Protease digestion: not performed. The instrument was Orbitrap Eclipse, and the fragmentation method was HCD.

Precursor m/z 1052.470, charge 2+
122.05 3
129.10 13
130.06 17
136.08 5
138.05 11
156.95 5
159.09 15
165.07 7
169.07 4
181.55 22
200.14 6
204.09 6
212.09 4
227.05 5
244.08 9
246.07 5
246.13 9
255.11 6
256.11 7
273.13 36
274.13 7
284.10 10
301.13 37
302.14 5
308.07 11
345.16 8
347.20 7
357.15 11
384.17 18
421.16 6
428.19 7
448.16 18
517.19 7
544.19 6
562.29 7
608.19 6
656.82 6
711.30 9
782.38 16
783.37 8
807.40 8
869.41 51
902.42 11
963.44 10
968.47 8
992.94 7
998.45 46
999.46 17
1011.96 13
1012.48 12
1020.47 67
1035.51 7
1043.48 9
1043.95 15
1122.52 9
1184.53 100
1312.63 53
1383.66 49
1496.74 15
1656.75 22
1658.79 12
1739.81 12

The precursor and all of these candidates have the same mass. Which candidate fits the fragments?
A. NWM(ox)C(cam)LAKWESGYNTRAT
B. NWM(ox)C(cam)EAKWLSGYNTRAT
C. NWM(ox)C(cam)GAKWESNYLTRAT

Answer: A
Matched b and y ions stand at 14 for A, 11 for B and 8 for C.

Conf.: 99%
Explained peaks: {"136.08": "imm. Y", "159.09": "imm. W", "200.14": "int. AK", "273.13": "a2", "284.10": "b2-NH3", "301.13": "b2", "308.07": "int. M(ox)C(cam)", "345.16": "int. C(cam)LA", "347.20": "y3", "448.16": "b3", "562.29": "y5", "608.19": "b4", "656.82": "y11++", "782.38": "y7", "869.41": "y8", "992.94": "b16++", "998.45": "y9", "1020.47": "prec-CH4SO++", "1043.48": "prec-H2O++", "1043.95": "prec-NH3++", "1184.53": "y10", "1312.63": "y11", "1383.66": "y12", "1496.74": "y13", "1739.81": "y15-CH4SO"}